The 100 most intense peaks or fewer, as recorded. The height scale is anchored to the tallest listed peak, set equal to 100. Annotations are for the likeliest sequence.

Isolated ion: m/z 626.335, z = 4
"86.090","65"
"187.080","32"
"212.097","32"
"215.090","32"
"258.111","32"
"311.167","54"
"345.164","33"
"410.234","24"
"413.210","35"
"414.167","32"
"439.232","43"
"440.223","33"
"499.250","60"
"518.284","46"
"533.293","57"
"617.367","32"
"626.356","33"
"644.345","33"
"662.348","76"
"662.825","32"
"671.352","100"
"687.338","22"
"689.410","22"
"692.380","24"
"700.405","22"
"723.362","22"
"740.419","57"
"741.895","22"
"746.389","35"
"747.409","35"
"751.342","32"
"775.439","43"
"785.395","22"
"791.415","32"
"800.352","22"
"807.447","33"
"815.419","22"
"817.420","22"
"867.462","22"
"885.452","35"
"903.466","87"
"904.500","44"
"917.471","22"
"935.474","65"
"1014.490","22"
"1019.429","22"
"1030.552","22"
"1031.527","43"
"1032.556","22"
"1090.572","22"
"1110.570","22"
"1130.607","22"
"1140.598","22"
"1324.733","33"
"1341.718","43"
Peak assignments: y4 at 533.29 | y7 +QLE at 903.47 | y8 +Q at 1031.53 | y9 +V at 1130.61 | y11 +PN at 1341.72 | y11(2+) at 671.35 | b3 +AWS at 345.16 | b6 +SIV at 644.35 | b8 +YQ at 935.47 | y7-18 at 885.45 | y8-17 at 1014.49 | y11-18(2+) at 662.35 | y11-17(2+) at 662.83 | y13-18(2+) at 775.44 | b8-18 at 917.47 | b9-18 at 1030.55 | internal PNVQ at 439.23
Top candidate: AWSSIVYQLIPNVQQLEMNLR 90%
Mods: none; Formula: C113H180N30O32S; Calculated mass: 2501.3101 Da; Intensity explained: 39%; Measured neutral mass: 2501.311 Da; Stretches of unproven order: A1-S3, S4-V6, Y7-Q8, P11-N12, Q15-E17, M18-R21

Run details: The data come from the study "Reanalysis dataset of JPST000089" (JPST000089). The sample was sourced from Homo sapiens. Sample details: strain: TIG-120; material: dermal fibroblast cells. The proteins had been digested by trypsin. The data come from TripleTOF 5600.